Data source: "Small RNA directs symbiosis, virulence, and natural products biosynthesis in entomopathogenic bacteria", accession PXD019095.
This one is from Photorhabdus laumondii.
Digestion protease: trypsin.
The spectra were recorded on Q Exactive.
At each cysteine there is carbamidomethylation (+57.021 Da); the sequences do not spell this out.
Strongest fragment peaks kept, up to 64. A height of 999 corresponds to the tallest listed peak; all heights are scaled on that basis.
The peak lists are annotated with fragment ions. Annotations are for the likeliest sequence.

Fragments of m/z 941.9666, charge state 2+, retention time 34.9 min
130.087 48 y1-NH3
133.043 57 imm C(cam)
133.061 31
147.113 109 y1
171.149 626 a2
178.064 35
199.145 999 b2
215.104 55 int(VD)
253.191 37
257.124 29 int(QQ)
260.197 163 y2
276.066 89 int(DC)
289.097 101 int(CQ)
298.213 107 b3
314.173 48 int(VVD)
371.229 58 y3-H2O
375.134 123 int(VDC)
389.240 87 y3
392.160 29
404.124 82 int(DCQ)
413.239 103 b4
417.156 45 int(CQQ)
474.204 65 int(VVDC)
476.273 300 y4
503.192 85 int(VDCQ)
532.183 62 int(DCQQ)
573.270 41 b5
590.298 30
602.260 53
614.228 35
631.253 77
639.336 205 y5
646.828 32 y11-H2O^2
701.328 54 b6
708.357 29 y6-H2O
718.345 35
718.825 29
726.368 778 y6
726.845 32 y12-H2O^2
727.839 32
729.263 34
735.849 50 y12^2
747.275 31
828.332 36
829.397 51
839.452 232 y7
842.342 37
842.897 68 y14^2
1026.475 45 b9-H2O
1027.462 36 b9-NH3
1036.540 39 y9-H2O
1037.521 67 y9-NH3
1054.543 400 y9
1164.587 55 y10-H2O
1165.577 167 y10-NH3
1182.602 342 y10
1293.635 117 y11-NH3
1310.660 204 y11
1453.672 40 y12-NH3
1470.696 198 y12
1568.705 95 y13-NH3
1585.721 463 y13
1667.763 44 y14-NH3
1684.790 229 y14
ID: VVVDCQQNTISYSELK [0.99]
Monoisotopic mass: 1881.9142 Da
Source protein: Protein YebF (yebF, Q7N3M3)
Protein's organism: Photorhabdus laumondii
Precursor neutral mass: 1881.919 Da